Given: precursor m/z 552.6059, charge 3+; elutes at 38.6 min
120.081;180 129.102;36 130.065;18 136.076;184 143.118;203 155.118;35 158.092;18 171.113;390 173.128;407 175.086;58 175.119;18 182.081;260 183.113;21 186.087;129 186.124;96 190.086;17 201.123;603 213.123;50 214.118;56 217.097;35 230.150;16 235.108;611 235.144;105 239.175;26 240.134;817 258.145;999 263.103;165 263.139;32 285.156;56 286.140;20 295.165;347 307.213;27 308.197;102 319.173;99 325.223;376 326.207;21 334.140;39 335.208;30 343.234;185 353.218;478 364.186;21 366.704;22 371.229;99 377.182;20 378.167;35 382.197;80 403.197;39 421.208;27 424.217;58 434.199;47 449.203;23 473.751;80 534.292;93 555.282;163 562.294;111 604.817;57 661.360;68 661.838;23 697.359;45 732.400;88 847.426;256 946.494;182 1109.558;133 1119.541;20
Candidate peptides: {"DFANVYVDAVKDSGR": "99%"}
Mods: none; Calculated mass: 1654.7951 Da; Bonds covered: 12 of 14; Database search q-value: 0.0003; Protein match: Apolipoprotein A-I (Apoa1, Q00623); Protein positions: 36-50; Measured neutral mass: 1654.796 Da; Stretches of unproven order: D1-F2, S13-G14
Interpreted peaks: a2 235.108; y8 847.426; imm(Y) 136.076; y9 946.494; imm(F) 120.081; b2 263.103; y10^2 555.282; y10 1109.558; y5 562.294; y3 319.173; y7 732.400; y9^2 473.751; y6 661.360; y8^2 424.217; y11^2 604.817; int ANV 285.156; y4 434.199; y13^2 697.359; b3 334.140; int YVD 378.167; int YVDA 449.203; y12^2 661.838; y7^2 366.704; int NVY 377.182; int VDA 286.140; y1-NH3 158.092; y1 175.119

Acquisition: The sample was obtained from Mus musculus. Aged female mice were fed a high-fat diet with angiotensin II infusion to model HFpEF, then treated with semaglutide, vehicle or pair feeding, and compared with chow controls. Left ventricle and plasma proteomes were measured. Proteins from plasma digested with trypsin, peptides fractionated offline (Dionex Ultimate 3000), separated by Easy-nLC 1200 and measured on Orbitrap Exploris 480 or Q Exactive HF; DDA library runs, DIA for samples. Protease for the digest: trypsin. Spectra were acquired by HCD fragmentation.